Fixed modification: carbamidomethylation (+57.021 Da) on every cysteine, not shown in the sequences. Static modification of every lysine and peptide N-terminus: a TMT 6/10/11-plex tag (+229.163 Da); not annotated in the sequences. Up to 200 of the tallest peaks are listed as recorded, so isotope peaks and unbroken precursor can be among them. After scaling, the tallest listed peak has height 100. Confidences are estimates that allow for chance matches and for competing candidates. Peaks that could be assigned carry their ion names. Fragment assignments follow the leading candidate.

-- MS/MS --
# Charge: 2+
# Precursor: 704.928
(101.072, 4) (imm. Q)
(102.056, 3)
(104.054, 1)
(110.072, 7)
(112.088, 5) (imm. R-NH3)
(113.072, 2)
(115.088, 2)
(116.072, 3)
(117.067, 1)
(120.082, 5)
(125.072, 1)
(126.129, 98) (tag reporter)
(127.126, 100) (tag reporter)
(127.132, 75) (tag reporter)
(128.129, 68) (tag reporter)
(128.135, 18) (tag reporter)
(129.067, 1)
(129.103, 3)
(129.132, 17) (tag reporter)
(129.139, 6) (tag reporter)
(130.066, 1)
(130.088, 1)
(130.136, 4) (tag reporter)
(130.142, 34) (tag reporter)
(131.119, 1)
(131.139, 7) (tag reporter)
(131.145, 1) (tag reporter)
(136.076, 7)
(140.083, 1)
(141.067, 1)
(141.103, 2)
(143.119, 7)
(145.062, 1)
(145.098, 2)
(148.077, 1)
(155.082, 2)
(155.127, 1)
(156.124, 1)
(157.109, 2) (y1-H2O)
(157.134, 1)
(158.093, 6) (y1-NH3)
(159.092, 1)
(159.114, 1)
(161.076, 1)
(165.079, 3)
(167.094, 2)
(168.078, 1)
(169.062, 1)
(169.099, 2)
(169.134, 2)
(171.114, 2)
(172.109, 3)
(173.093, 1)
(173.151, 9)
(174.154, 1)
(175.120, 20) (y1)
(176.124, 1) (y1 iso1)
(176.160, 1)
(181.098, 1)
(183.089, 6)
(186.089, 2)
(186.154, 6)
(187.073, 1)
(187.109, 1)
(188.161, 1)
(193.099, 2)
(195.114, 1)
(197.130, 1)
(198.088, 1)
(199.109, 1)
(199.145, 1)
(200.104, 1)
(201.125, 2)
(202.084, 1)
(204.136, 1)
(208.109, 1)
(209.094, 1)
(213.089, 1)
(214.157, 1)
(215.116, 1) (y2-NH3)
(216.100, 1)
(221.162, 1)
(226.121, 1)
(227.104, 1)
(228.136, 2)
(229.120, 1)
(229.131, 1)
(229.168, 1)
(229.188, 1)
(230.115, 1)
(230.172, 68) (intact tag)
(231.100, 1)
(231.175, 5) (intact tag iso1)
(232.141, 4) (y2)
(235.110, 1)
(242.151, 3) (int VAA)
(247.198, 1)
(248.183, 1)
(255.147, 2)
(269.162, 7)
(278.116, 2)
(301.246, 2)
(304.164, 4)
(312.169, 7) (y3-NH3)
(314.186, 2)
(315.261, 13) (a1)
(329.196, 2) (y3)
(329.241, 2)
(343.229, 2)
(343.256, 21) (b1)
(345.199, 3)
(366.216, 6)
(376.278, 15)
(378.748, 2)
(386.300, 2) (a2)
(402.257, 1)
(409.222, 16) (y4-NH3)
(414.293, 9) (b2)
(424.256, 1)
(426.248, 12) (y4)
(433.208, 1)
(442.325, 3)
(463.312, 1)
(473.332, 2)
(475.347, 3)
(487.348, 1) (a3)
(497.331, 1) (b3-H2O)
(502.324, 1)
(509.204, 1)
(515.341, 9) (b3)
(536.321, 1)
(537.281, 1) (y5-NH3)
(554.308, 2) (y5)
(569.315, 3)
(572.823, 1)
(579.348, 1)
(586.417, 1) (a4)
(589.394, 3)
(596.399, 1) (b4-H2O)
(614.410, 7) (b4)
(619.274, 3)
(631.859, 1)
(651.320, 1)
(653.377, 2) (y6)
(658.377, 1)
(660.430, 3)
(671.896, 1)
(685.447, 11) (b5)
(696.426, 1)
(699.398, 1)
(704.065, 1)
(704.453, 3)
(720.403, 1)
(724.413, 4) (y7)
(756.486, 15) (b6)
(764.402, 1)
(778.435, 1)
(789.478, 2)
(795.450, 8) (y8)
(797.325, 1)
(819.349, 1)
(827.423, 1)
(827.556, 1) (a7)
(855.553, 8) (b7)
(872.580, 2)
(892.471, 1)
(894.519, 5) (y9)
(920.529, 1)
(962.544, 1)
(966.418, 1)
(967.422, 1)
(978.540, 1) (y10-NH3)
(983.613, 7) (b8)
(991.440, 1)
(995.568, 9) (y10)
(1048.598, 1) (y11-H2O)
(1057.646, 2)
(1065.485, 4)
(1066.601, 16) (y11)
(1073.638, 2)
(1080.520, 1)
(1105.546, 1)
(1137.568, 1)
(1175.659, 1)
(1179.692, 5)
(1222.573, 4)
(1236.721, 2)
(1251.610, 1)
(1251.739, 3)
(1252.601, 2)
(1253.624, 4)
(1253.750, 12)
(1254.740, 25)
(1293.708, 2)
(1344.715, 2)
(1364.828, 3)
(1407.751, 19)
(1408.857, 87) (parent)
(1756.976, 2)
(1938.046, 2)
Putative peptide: LATVAAVQPPGR
Confidence in the match: near certain, 99%
Could also be: none in contention
Molecular formula: C60[13C]4H110N17[15N]O17
Calculated mass: 1407.8401 Da
Share of listed intensity explained: 71%
Backbone bonds with an ion: 11 of 11
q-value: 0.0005
Source protein: Glucose-1-phosphate cytidylyltransferase (rfbF, Q0K7Q2)
Position in protein: 148-159
Protein's organism: Cupriavidus necator
Measured neutral mass: 1407.841 Da
Stretches of unproven order: none

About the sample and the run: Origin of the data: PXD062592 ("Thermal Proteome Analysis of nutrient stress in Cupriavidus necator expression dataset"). The sample material stems from Cupriavidus necator H16. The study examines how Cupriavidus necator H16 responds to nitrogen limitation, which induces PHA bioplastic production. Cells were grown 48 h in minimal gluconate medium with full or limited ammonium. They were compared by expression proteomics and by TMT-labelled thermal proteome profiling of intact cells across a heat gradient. Experimental condition: strain: H16; material: cells. Digestion: trypsin. Data acquired on Q Exactive. Fragments with a clear isotope pattern were recalculated as singly charged ions.